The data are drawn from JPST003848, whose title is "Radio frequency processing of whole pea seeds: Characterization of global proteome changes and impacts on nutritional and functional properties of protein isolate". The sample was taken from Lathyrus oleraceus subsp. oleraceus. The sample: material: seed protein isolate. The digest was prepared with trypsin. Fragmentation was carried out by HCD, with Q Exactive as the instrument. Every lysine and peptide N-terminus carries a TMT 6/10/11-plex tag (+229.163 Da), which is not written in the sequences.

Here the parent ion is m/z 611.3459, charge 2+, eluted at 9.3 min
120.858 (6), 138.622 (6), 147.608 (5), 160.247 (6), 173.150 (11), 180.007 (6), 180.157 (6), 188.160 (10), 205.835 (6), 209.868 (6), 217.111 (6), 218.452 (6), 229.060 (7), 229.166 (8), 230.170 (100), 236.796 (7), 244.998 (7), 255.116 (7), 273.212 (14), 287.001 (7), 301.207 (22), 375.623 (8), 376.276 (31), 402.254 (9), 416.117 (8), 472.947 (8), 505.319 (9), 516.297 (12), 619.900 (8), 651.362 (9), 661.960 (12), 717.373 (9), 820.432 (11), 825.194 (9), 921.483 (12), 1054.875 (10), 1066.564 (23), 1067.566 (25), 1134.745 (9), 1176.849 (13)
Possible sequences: {"ATGGSNEK": "95%"}
Chemical formula: C45[13C]8H90N12[15N]2O18; Mass error: +0.5 ppm; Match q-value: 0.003; Taxon: Pisum sativum; Measured neutral mass: 1220.677 Da; Residues whose order the peaks leave open: S5-N6
Fragment annotation: 230.17: tag ion | 273.21: a1 | 301.21: b1 | 376.28: y1 | 402.25: b2 | 505.32: y2 | 516.30: b4 | 717.37: b6 | 820.43: y6 | 921.48: y7